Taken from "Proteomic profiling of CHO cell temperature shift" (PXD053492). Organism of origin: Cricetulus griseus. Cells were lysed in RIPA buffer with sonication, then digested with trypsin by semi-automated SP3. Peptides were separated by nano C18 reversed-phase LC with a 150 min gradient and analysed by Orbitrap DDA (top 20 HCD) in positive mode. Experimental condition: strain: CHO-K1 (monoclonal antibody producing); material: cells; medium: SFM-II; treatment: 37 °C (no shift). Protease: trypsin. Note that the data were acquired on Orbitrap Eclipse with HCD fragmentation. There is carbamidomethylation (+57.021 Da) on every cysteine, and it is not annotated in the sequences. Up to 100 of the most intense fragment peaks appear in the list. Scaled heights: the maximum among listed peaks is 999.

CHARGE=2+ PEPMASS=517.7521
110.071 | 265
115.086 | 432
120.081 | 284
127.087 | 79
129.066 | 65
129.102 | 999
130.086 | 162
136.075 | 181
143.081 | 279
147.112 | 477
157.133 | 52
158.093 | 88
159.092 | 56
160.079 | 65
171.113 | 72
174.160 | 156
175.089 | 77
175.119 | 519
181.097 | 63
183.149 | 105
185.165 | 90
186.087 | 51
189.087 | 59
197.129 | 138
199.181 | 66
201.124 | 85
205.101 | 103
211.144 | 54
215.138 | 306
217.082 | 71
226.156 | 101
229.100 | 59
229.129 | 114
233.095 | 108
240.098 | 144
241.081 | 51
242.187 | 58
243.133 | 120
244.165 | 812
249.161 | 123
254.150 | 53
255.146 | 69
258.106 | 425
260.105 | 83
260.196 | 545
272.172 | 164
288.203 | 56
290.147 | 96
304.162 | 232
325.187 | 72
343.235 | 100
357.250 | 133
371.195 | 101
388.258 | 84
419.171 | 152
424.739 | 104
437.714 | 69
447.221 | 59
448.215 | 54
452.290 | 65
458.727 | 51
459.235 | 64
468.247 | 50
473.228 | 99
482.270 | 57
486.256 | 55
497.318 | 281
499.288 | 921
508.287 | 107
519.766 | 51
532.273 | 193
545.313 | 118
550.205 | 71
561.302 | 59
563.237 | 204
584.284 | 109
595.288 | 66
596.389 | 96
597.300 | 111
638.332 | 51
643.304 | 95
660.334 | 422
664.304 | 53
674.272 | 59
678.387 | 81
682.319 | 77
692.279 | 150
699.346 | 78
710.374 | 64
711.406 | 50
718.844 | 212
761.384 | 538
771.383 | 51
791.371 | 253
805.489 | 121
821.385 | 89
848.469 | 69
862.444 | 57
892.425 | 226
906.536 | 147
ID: AAMTDAMVPK
Chance of being right: 99%
Modifications: none | Precursor mass error: -3.9 ppm | Bond coverage: 7 of 9 | Precursor neutral mass: 1033.490 Da | Residues the ladder does not order: A6-M7
Ions assigned: y1 at 147.112; y2 at 244.165; y3 at 343.235; y5 at 545.313; y6 at 660.334; y7 at 761.384; y8 at 892.425; b2 at 143.081; b7 at 692.279; y1-H2O at 129.102; y1-NH3 at 130.086; y2-H2O at 226.156; y6-NH3 at 643.304; y8-H2O++ at 437.714; y9-H2O++ at 473.228; a2 at 115.086